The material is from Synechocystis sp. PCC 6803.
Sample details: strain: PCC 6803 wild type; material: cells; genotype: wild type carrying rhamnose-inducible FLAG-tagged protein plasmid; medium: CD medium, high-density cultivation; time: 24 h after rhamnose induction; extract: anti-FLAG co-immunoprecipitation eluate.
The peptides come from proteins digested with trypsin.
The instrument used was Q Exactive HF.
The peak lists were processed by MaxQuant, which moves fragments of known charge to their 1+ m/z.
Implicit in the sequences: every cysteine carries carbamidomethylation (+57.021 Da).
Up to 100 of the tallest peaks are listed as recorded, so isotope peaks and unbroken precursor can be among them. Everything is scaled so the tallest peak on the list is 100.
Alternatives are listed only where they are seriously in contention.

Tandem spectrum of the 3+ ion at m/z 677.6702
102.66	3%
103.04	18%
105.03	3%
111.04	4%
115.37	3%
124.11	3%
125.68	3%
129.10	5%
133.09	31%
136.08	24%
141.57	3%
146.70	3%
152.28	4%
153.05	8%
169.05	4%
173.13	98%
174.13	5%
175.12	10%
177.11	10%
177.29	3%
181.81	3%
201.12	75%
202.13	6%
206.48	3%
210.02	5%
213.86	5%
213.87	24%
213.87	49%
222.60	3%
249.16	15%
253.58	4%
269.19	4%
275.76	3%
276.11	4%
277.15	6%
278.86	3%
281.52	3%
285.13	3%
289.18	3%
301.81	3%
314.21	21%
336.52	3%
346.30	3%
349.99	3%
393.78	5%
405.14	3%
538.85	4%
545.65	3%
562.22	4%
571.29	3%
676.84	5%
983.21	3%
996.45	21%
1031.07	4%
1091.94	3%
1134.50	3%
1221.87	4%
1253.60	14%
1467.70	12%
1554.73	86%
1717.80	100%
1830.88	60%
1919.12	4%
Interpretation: SLLYSDVTRPGGNMYTTR
Confidence: 90%
Formula: C87H139N25O29S
Monoisotopic mass: 2029.9891 Da
Error: -0.2 ppm
Intensity explained: 66%
Backbone bonds with an ion: 7 of 17
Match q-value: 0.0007
Source protein: Allophycocyanin beta chain (apcB, Q01952)
Order not fixed by the main ion series: S1-L2, D6-V7, T8-R9, P10-T17
Assignments: 175.12 y1, 996.45 y9, 1253.60 y11, 1467.70 y13, 1554.73 y14, 1717.80 y15, 1830.88 y16, 201.12 b2, 314.21 b3, 173.13 a2, 249.16 LY-CO internal, 277.15 LY internal, 136.08 Imm-Y, 174.13 a2 13C, 202.13 b2 13C